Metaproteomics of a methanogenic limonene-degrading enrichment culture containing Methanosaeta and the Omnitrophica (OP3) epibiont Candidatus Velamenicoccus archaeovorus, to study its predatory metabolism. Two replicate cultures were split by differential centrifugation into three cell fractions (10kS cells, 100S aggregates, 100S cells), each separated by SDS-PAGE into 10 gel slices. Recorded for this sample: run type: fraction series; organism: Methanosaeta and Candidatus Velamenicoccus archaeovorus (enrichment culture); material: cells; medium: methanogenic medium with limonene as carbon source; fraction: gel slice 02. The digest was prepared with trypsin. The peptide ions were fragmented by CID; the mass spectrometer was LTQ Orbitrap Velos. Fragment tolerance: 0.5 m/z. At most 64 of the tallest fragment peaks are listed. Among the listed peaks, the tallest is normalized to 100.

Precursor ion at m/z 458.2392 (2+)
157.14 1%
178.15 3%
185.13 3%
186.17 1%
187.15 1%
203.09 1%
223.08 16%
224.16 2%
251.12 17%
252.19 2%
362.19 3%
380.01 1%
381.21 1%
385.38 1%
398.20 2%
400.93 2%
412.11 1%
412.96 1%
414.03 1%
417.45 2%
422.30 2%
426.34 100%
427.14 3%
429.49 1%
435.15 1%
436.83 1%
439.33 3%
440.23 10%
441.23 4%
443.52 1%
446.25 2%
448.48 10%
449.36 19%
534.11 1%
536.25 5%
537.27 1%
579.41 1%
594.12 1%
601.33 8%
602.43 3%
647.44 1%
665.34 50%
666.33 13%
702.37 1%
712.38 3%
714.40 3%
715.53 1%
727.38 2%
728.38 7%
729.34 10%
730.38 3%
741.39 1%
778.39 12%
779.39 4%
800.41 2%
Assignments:
mz,ion
223.08,a2+
251.12,b2+
362.19,b3-H2O+
449.36,prec-H2O++
536.25,y4+
537.27,y4+ isotope
665.34,y5+
666.33,y5+ isotope
778.39,y6+
779.39,y6+ isotope
Sequence: HIETIM(+15.99)R - 99%
PTMs: oxidation on M6 | Molecular formula: C38H66N12O12S | Calculated monoisotopic mass: 914.4644 Da | Precursor mass error: -0.6 ppm | Intensity explained: 39% | Bonds covered: 3 of 6 | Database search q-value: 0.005 | Order taken from the database: T4-R7